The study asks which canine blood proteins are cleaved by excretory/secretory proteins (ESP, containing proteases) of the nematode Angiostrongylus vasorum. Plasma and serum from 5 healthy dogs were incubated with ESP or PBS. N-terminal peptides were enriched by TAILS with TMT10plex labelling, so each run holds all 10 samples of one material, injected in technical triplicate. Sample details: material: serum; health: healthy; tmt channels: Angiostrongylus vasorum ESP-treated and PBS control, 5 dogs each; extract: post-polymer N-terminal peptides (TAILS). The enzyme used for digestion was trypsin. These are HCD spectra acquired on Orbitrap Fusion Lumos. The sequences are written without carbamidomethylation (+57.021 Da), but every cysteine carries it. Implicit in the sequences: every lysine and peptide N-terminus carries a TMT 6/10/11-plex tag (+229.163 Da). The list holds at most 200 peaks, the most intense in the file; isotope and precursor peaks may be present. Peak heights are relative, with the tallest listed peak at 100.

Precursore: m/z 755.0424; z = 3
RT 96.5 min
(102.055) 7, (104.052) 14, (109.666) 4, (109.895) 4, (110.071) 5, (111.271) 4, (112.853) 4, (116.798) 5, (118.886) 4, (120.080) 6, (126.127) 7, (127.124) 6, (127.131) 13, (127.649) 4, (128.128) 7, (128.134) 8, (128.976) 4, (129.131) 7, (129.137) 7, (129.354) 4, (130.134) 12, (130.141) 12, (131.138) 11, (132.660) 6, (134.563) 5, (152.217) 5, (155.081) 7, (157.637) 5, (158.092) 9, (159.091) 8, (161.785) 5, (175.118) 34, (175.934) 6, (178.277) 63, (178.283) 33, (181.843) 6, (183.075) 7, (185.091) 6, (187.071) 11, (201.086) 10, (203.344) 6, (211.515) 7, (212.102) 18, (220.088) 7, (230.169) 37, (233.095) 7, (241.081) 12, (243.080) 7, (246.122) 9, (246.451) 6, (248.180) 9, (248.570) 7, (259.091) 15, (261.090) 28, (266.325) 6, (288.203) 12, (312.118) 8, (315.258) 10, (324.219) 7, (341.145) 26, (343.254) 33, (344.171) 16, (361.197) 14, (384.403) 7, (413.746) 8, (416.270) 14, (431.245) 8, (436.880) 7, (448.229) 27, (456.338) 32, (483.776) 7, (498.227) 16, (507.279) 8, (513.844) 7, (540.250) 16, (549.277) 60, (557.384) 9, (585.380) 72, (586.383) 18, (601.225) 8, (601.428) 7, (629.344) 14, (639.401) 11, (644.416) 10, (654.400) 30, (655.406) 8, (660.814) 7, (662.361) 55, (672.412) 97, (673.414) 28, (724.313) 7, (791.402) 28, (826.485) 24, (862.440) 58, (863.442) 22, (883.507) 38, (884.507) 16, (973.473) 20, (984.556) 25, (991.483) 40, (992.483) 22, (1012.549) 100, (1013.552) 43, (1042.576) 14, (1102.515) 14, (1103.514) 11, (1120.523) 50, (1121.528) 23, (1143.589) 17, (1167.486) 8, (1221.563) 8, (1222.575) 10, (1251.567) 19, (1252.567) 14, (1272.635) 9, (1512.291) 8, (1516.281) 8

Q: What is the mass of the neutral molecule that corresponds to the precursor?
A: (m/z − 1.00728) × 3 = 2262.105 Da.

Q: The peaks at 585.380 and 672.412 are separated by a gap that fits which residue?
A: Spacing 87.032 -> serine (S), residue mass 87.032.

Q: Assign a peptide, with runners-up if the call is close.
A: IIESPGGEMEEAELTSWR [firm, 99%]

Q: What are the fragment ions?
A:
imm E	102.055
imm M	104.052
reporter ion	126.127
reporter ion	127.124
reporter ion	127.131
reporter ion	128.128
reporter ion	128.134
reporter ion	129.131
reporter ion	129.137
reporter ion	130.134
reporter ion	130.141
reporter ion	131.138
internal PG	155.081
y1-17	158.092
imm W	159.091
y1	175.118
internal EA-18	183.075
internal SP	185.091
internal GE	187.071
internal EA	201.086
internal PGG	212.102
whole tag	230.169
internal EM-28	233.095
internal EE-18	241.081
internal EM-18	243.080
internal EE	259.091
internal EM	261.090
a1	315.258
internal PGGE	341.145
b1	343.254
y2-17	344.171
y2	361.197
y3	448.229
b2	456.338
y4	549.277
a3	557.384
b3	585.380
b3 isotope	586.383
internal PGGEME	601.225
a4	644.416
b4-18	654.400
b4-18 isotope	655.406
y5	662.361
b4	672.412
b4 isotope	673.414
y6	791.402
b6	826.485
y7	862.440
y7 isotope	863.442
b7	883.507
b7 isotope	884.507
y8-18	973.473
a8	984.556
y8	991.483
y8 isotope	992.483
b8	1012.549
b8 isotope	1013.552
y9-18	1102.515
y9-18 isotope	1103.514
y9	1120.523
y9 isotope	1121.528
b9	1143.589
y10	1251.567
y10 isotope	1252.567
b10	1272.635

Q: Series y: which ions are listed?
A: y1, y2, y3, y4, y5, y6, y7, y8, y9 and y10.